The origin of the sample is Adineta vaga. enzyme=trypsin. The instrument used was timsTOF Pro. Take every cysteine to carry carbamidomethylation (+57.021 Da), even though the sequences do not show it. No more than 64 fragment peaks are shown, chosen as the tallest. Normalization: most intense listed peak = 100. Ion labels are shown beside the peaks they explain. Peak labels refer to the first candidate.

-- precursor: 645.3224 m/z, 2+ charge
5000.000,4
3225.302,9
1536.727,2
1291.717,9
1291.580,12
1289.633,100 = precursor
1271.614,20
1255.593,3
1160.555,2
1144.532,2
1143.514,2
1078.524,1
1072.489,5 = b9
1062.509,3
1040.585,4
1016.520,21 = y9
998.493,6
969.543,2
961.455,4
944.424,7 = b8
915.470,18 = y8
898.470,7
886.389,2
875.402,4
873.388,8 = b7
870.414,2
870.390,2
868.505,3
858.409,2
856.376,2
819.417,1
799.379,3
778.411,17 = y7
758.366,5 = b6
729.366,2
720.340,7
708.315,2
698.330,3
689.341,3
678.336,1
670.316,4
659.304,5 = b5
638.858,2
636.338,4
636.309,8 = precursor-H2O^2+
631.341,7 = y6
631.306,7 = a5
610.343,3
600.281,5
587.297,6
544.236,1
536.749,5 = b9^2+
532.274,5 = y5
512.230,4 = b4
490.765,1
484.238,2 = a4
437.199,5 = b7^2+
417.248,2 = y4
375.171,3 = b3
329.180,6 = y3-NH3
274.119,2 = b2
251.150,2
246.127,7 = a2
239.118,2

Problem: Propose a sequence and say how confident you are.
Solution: CITHFVDAQAK, high